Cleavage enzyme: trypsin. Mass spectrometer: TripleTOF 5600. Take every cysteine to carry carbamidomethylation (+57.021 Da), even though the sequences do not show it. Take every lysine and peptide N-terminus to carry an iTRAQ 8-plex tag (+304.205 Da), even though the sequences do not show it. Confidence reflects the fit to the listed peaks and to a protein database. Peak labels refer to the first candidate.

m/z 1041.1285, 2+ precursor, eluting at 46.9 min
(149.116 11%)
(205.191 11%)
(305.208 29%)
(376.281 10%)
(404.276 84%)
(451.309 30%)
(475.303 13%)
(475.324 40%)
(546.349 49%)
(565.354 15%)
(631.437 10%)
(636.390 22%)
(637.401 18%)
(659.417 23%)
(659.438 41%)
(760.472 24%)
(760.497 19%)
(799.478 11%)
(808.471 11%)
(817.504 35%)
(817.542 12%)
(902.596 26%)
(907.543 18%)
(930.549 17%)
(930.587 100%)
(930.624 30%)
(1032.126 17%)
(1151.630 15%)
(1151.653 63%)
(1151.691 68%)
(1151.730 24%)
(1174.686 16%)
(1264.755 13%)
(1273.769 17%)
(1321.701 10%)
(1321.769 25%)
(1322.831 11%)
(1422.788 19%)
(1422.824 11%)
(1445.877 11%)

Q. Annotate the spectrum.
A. 451.309 (y1+) | 565.354 (y2+) | 636.390 (y3+) | 808.471 (y5+) | 907.543 (y6+) | 1151.691 (y8+) | 1264.755 (y9+) | 1321.769 (y10+) | 1422.824 (y11+) | 404.276 (b1+) | 475.324 (b2+) | 546.349 (b3+) | 659.438 (b4+) | 760.497 (b5+) | 817.504 (b6+) | 930.587 (b7+) | 1174.686 (b9+) | 1273.769 (b10+) | 1445.877 (b12+) | 799.478 (b6-H2O+) | 376.281 (a1+) | 631.437 (a4+) | 902.596 (a7+) | 1032.126 (precursor-H2O++) | 305.208 (intact tag)

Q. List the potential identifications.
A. VAALTGLPFVTAANK
Confidence: 99%
Next best: nothing close

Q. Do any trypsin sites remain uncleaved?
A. No, none.

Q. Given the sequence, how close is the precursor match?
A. Since the calculated m/z is 1041.1326, the error works out to -3.9 ppm.

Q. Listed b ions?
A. b1, b2, b3, b4, b5, b6, b7, b9, b10 and b12.